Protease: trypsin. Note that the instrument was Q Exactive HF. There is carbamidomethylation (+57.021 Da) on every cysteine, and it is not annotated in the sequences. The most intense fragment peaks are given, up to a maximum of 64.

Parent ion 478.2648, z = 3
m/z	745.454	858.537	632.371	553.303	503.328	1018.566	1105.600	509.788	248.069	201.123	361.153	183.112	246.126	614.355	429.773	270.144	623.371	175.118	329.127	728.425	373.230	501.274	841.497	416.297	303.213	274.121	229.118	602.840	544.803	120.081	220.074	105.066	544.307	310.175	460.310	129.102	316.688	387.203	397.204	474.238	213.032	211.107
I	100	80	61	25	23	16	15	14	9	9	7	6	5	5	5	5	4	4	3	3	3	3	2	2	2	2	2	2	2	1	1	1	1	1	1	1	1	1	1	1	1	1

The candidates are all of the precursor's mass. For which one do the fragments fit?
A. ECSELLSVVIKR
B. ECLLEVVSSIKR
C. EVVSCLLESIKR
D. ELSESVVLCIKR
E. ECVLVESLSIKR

C fits best.

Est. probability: 99%
What each peak is:
mz,ion
175.118,y1
201.123,a2
211.107,b2-H2O
220.074,int SC-CO
229.118,b2
246.126,int CL-CO
248.069,int SC
274.121,int CL
303.213,y2
310.175,b3-H2O
316.688,y5++
361.153,int SCL
373.230,y6++
387.203,int CLL
397.204,b4-H2O
416.297,y3
429.773,y7++
474.238,int SCLL
501.274,y8-NH3++
503.328,y4
509.788,y8++
553.303,y9++
602.840,y10++
614.355,y5-H2O
632.371,y5
728.425,y6-NH3
745.454,y6
858.537,y7
1018.566,y8
1105.600,y9